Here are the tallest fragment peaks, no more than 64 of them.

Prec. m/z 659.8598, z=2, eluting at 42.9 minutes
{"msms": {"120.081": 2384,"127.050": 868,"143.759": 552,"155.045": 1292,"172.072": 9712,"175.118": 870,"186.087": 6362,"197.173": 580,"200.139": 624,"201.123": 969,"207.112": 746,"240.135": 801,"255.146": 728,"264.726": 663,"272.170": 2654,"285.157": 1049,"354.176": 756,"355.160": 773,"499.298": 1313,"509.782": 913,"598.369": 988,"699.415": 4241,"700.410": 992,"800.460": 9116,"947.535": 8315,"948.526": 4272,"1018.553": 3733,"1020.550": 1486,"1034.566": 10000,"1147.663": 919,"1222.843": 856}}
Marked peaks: imm F = 120.081 | b2-NH3 = 155.045 | b2 = 172.072 | y1 = 175.118 | internal-IS = 201.123 | y2-NH3 = 255.146 | y2 = 272.170 | b3 = 285.157 | b4-H2O = 354.176 | b4-NH3 = 355.160 | y4 = 499.298 | y5 = 598.369 | y6 = 699.415 | y7 = 800.460 | y8 = 947.535 | y9 = 1034.566 | y10 = 1147.663
Sequences that fit: {"GNISFTTVNLPR": "high, 99%"}
Modifications: none
Elemental formula: C58H95N17O18
Precursor error: +0.7 ppm
Share of listed intensity explained: 71%
Bonds covered: 9 of 11
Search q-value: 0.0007
Taxon: Clostridioides difficile
Neutral mass: 1317.705 Da
Order not fixed by the main ion series: G1-N2, N9-L10

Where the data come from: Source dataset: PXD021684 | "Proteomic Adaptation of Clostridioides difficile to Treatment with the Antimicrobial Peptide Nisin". The sample derives from Clostridioides difficile 630. Conditions of this sample: strain: 630Δerm; genotype: wild type; material: cells; medium: brain heart infusion; treatment: none (control, before nisin); time: 0 min; extract: membrane fraction; method: Q Exactive, top10 DDA. Protease used: trypsin. How were the ions fragmented? By HCD.